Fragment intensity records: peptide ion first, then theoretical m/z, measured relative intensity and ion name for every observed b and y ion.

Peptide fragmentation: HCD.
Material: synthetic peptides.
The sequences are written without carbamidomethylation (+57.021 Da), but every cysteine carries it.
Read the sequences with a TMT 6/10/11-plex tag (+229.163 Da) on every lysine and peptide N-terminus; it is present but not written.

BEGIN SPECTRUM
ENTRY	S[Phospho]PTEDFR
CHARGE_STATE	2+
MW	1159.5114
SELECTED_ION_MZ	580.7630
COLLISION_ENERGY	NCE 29
175.119 <5> (y1)
322.187 <100> (y2)
397.169 <24> (b1)
437.214 <3> (y3)
566.257 <1> (y4)
724.312 <2> (b4)
764.357 <13> (y6)
839.339 <33> (b5)
END SPECTRUM

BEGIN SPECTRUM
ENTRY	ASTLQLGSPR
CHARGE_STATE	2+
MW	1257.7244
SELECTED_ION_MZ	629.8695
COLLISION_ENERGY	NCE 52
175.119 <56> (y1)
272.172 <35> (y2)
301.207 <39> (b1)
329.188 <2> (y6++)
359.204 <9> (y3)
388.239 <51> (b2)
416.225 <11> (y4)
489.287 <100> (b3)
529.309 <7> (y5)
602.371 <46> (b4)
657.368 <4> (y6)
730.430 <37> (b5)
770.452 <3> (y7)
843.514 <2> (b6)
871.500 <2> (y8)
958.532 <2> (y9)
END SPECTRUM

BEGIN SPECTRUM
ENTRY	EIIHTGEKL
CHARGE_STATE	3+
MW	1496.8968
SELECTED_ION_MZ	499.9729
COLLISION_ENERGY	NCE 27
132.102 <6> (y1)
361.724 <98> (b4++)
388.739 <16> (y5++)
412.247 <71> (b5++)
440.758 <13> (b6++)
457.269 <24> (y6++)
472.297 <22> (b2)
489.360 <34> (y2)
505.279 <21> (b7++)
585.381 <100> (b3)
618.402 <22> (y3)
675.424 <81> (y4)
722.440 <27> (b4)
776.472 <83> (y5)
END SPECTRUM

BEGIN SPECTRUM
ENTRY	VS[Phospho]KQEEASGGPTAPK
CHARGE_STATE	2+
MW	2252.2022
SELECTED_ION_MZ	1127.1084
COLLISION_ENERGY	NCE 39
329.239 <8> (b1)
376.276 <12> (y1)
473.328 <100> (y2)
544.366 <12> (y3)
742.466 <8> (y5)
799.488 <5> (y6)
856.509 <6> (y7)
879.494 <2> (y13++)
943.541 <5> (y8)
1014.578 <5> (y9)
1143.621 <2> (y10)
END SPECTRUM

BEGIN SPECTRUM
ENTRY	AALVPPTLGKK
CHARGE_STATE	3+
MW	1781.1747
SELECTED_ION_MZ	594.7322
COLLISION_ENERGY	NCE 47
301.207 <43> (b1)
372.244 <100> (b2)
376.276 <16> (y1)
395.781 <3> (y3++)
452.323 <3> (y4++)
485.328 <85> (b3)
502.847 <3> (y5++)
551.373 <13> (y6++)
584.397 <24> (b4)
599.900 <11> (y7++)
733.534 <2> (y2)
790.555 <5> (y3)
903.639 <2> (y4)
1004.687 <2> (y5)
1101.740 <4> (y6)
1198.792 <4> (y7)
END SPECTRUM

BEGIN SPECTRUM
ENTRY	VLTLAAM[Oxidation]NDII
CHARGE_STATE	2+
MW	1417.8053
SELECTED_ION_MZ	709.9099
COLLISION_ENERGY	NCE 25
132.102 <2> (y1)
245.186 <15> (y2)
329.239 <6> (b1)
442.323 <14> (b2)
474.256 <3> (y4)
543.370 <14> (b3)
656.454 <45> (b4)
692.328 <6> (y6)
727.492 <100> (b5)
798.529 <75> (b6)
945.564 <22> (b7)
1059.607 <5> (b8)
1174.634 <32> (b9)
END SPECTRUM

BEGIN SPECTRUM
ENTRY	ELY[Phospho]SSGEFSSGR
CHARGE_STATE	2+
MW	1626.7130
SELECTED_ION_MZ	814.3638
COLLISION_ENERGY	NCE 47
175.119 <46> (y1)
232.140 <19> (y2)
319.172 <17> (y3)
359.213 <100> (b1)
406.204 <17> (y4)
472.297 <44> (b2)
553.273 <27> (y5)
682.315 <3> (y6)
715.327 <16> (b3)
739.337 <8> (y7)
802.359 <5> (b4)
826.369 <6> (y8)
889.391 <4> (b5)
913.401 <6> (y9)
946.412 <6> (b6)
1075.455 <7> (b7)
END SPECTRUM

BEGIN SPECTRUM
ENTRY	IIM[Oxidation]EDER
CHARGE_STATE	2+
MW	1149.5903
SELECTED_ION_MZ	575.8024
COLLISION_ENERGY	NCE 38
175.119 <21> (y1)
304.162 <100> (y2)
343.254 <17> (b1)
419.188 <4> (y3)
456.338 <11> (b2)
548.231 <1> (y4)
603.374 <2> (b3)
732.416 <1> (b4)
808.351 <1> (y6)
847.443 <8> (b5)
END SPECTRUM

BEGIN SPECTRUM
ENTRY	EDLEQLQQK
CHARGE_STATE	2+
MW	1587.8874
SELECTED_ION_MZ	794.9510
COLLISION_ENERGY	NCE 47
359.213 <30> (b1)
376.276 <19> (y1)
474.240 <100> (b2)
504.334 <8> (y2)
587.324 <18> (b3)
632.393 <3> (y3)
716.366 <26> (b4)
745.477 <2> (y4)
844.425 <13> (b5)
957.509 <2> (b6)
END SPECTRUM

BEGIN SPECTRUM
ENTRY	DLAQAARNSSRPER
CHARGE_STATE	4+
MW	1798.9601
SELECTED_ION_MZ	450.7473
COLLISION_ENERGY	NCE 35
175.119 <82> (y1)
201.111 <6> (y3++)
345.197 <65> (b1)
366.193 <6> (y6++)
401.214 <47> (y3)
423.215 <18> (y7++)
448.236 <12> (y12+++)
458.281 <100> (b2)
467.258 <29> (b11+++)
485.931 <53> (y13+++)
529.318 <65> (b3)
535.301 <6> (b8++)
542.623 <59> (b13+++)
622.333 <6> (b10++)
657.377 <18> (b4)
671.850 <6> (y12++)
END SPECTRUM

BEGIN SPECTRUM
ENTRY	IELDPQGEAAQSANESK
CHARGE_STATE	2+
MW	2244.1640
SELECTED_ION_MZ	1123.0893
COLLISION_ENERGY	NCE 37
343.254 <18> (b1)
376.276 <11> (y1)
463.308 <18> (y2)
472.297 <35> (b2)
585.381 <12> (b3)
592.350 <7> (y3)
700.408 <100> (b4)
706.393 <9> (y4)
773.389 <2> (y13++)
777.430 <7> (y5)
797.461 <1> (b5)
864.462 <11> (y6)
925.519 <4> (b6)
982.541 <1> (b7)
992.521 <5> (y7)
1063.558 <5> (y8)
1111.583 <4> (b8)
1134.595 <6> (y9)
1182.620 <3> (b9)
1253.657 <2> (b10)
1263.638 <1> (y10)
1320.659 <5> (y11)
1381.716 <1> (b11)
1545.771 <10> (y13)
END SPECTRUM

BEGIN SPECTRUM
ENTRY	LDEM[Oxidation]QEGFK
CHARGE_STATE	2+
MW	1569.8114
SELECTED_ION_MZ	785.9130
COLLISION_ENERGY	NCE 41
343.254 <34> (b1)
376.276 <44> (y1)
458.281 <100> (b2)
523.344 <19> (y2)
580.366 <48> (y3)
587.324 <47> (b3)
709.408 <21> (y4)
734.359 <2> (b4)
837.467 <12> (y5)
984.502 <13> (y6)
END SPECTRUM